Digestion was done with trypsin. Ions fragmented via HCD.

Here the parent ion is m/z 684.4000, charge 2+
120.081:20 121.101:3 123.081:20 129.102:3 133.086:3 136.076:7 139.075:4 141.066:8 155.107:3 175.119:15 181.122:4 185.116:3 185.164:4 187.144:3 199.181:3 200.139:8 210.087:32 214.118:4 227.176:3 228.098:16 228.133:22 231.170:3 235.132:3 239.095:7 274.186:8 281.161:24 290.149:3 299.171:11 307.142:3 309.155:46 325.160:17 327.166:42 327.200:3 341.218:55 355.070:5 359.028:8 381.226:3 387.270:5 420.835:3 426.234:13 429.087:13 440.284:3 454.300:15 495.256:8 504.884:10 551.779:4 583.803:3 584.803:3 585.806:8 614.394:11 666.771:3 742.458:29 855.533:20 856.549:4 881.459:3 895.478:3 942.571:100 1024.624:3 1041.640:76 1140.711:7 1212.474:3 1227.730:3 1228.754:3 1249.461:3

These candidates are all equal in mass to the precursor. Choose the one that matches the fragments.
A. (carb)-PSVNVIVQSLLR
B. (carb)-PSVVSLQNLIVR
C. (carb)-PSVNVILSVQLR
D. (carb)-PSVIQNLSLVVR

Answer: B
b and y ion matches: 7 for A, 14 for B, 7 for C and 8 for D.

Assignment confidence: probable
Peak labels: 942.571 -> y8 | 1041.640 -> y9 | 341.218 -> int(NLI) | 309.155 -> b3-H2O | 327.166 -> b3 | 210.087 -> b2-H2O | 742.458 -> y6 | 228.133 -> int(NL) | 855.533 -> y7 | 228.098 -> b2 | 175.119 -> y1 | 426.234 -> b4 | 614.394 -> y5 | 299.171 -> a3 | 200.139 -> int(NL-CO) | 141.066 -> b1 | 495.256 -> b5-H2O | 274.186 -> y2 | 1140.711 -> y10 | 387.270 -> y3 | 199.181 -> int(LI-CO) | 1227.730 -> y11 | 440.284 -> int(NLIV) | 227.176 -> int(LI) | 1024.624 -> y9-NH3